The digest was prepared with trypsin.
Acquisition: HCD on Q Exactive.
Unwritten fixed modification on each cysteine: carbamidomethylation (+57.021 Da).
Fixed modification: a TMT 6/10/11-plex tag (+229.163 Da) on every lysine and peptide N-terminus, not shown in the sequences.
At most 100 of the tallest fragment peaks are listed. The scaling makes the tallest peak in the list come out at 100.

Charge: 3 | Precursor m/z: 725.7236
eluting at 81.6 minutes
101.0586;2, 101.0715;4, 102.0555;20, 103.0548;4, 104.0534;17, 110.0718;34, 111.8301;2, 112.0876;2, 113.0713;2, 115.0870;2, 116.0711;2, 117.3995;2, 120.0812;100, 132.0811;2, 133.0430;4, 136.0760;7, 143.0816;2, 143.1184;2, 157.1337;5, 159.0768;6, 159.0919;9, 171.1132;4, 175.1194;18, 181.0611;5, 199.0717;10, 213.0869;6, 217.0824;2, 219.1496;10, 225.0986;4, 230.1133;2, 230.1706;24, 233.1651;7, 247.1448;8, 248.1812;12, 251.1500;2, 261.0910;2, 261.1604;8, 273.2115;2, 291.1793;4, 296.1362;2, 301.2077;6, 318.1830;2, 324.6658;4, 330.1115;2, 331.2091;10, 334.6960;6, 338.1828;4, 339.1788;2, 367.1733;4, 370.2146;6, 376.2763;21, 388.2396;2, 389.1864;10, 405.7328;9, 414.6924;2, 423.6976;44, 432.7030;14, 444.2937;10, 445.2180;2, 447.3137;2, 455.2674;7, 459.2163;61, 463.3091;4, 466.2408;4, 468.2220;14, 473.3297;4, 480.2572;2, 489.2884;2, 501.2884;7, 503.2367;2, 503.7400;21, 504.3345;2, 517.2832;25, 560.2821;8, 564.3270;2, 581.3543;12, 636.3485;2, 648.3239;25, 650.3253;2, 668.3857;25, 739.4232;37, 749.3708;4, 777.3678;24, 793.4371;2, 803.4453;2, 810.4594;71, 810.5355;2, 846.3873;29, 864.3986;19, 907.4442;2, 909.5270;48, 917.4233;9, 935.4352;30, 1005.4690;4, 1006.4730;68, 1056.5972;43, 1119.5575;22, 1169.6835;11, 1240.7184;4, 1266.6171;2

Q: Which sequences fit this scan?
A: ASEMESAALFVAASHLGVR
Confidence: 0.99
Not ruled out: none

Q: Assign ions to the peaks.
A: 175.1194 is y1+, 331.2091 is y3+, 444.2937 is y4+, 581.3543 is y5+, 291.1793 is y5++, 668.3857 is y6+, 334.6960 is y6++, 739.4232 is y7+, 370.2146 is y7++, 810.4594 is y8+, 405.7328 is y8++, 909.5270 is y9+, 455.2674 is y9++, 1056.5972 is y10+, 1169.6835 is y11+, 1240.7184 is y12+, 301.2077 is b1+, 388.2396 is b2+, 517.2832 is b3+, 648.3239 is b4+, 777.3678 is b5+, 864.3986 is b6+, 935.4352 is b7+, 1006.4730 is b8+, 1119.5575 is b9+, 1266.6171 is b10+, 564.3270 is y5-NH3+, 793.4371 is y8-NH3+, 846.3873 is b6-H2O+, 917.4233 is b7-H2O+, 273.2115 is a1+, 489.2884 is a3+, 749.3708 is a5+, 907.4442 is a7+, 115.0870 is int AA-CO, 143.0816 is int AA, 143.1184 is int VA-CO, 159.0768 is int SA, 171.1132 is int VA, 199.0717 is int SE-H2O, 217.0824 is int SE, 219.1496 is int FV-CO, 225.0986 is int SH, 230.1133 is int SAA, 233.1651 is int LF-CO, 247.1448 is int FV, 251.1500 is int HL, 261.0910 is int EM, 261.1604 is int LF, 296.1362 is int ASH, 318.1830 is int FVA, 338.1828 is int SHL, 367.1733 is int AASH, 102.0555 is imm(E), 104.0534 is imm(M), 110.0718 is imm(H), 112.0876 is imm(R-NH3), 120.0812 is imm(F), 230.1706 is whole tag